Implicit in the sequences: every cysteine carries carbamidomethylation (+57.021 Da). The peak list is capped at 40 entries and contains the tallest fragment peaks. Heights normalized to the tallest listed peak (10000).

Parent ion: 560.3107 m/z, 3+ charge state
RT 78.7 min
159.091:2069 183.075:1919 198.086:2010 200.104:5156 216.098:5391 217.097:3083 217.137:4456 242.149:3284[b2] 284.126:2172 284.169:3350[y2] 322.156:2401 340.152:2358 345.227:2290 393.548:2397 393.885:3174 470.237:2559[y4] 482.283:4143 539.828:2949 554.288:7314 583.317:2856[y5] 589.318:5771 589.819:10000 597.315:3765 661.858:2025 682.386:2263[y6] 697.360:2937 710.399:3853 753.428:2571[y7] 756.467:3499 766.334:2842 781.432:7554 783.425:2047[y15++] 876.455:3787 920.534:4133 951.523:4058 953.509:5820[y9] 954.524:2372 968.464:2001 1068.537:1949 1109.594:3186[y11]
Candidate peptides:
1. LQSQLGVAEAVLGEHK [very likely, 90%]
Modified residues: none | Elemental formula: C73H123N21O24 | Calculated monoisotopic mass: 1677.9050 Da | Mass error: +3.1 ppm | Share of listed intensity explained: 20% | Cleavages seen: 9 of 15 | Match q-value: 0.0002 | Order not fixed by the main ion series: S3-L5, G6-V7, A8-E9, G13-E14, H15-K16
Apparently also in the isolation window: QDLGSPEGIALDHLGR [z=3] - y3 345.227, y4 482.283, y6 710.399, y7 781.432, b10 968.464

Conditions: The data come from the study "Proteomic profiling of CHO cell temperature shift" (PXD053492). The sample analysed here came from Cricetulus griseus. Recorded for this sample: strain: CHO-K1 (monoclonal antibody producing); material: cells; medium: SFM-II; treatment: temperature shift to 31 °C. Digestion protease: trypsin. Precursors were fragmented using HCD; instrument: Orbitrap Eclipse.